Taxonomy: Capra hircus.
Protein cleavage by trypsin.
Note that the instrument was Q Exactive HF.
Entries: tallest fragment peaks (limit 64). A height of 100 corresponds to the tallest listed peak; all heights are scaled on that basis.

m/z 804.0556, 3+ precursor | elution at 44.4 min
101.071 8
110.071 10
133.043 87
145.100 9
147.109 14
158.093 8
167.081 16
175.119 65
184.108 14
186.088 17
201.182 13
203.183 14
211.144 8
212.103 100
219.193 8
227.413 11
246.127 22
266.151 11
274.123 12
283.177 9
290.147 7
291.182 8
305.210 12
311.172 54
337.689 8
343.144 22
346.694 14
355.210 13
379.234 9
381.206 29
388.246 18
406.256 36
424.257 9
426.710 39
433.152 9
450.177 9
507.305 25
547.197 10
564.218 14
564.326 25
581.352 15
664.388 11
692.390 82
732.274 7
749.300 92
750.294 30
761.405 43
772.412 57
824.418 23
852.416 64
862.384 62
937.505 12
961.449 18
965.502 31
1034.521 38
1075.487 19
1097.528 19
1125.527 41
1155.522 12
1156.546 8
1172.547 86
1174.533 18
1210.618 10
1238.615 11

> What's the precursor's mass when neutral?
The expression (m/z − 1.00728) × 3 evaluates to 2409.145 Da.

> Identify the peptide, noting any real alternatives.
(+304.21)-TTGQC(+57.02)LC(+57.02)LPNVIGQNC(+57.02)DR
Match confidence: near certain, 99%

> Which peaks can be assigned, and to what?
- imm Q, 101.07
- imm C(cam), 133.04
- y1-17, 158.09
- y1, 175.12
- PN-28 internal, 184.11
- GQ internal, 186.09
- LP internal, 211.14
- PN internal, 212.10
- C(+57.02)L-28 internal, 246.13
- C(+57.02)L internal, 274.12
- y2, 290.15
- whole tag, 305.21
- PNV internal, 311.17
- b1, 406.26
- LPNV internal, 424.26
- y3-17, 433.15
- y3, 450.18
- b2, 507.31
- y4-17, 547.20
- y4, 564.22
- b3, 564.33
- a4, 664.39
- b4, 692.39
- y6-17, 732.27
- y6, 749.30
- a5, 824.42
- b5, 852.42
- y7, 862.38
- a6, 937.51
- y8, 961.45
- b6, 965.50
- y9, 1075.49
- b7, 1125.53
- y10-17, 1155.52
- y10, 1172.55
- a8, 1210.62
- b8, 1238.62

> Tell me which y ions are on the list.
y1, y2, y3, y4, y6, y7, y8, y9 and y10.

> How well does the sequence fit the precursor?
The m/z should be 804.0575 in theory, so the error is -2.3 ppm.

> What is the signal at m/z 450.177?
Ion: y3. m/z: 450.177. Corresponds to the last 3 residues (CDR), charge 1+.

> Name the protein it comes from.
Laminin subunit beta-1 (LAMB1, A0A452G4X2), residues 1106 to 1123; it is shared, with other genes numbering 2.